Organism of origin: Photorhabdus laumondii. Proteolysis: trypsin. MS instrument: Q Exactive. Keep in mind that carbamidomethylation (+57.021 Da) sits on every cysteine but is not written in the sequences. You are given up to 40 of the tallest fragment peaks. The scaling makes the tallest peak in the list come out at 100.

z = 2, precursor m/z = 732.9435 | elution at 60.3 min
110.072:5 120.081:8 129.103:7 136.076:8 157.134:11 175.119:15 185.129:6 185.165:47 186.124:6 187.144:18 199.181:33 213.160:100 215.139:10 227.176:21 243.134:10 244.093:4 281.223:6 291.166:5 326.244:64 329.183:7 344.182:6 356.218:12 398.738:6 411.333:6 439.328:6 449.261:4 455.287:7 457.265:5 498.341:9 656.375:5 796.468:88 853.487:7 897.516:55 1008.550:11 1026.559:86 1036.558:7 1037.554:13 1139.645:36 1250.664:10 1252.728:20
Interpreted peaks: y1 (175.119); a2 (185.165); internal LI-CO (199.181); b2 (213.160); internal IE-CO (215.139); internal LI (227.176); internal IE (243.134); b3 (326.244); internal IET (344.182); internal LIE (356.218); y7^2 (398.738); a4 (411.333); b4 (439.328); y8^2 (449.261); internal VLIE (455.287); internal LIET (457.265); y4 (498.341); y7 (796.468); y8 (897.516); y9-H2O (1008.550); y9 (1026.559); y10 (1139.645); y11 (1252.728)
Best candidate: LVLIETPSNPLLR
Probability: 99%
Other contenders: none found
Mods: none | Elemental formula: C67H117N17O19 | Calculated mass: 1463.8712 Da | Precursor error: +0.9 ppm | Intensity explained: 83% | From protein: Cystathionine gamma-synthase (metB, A0A6L9JLD8) | Residues whose order the peaks leave open: L1-V2, P7-N9, P10-L12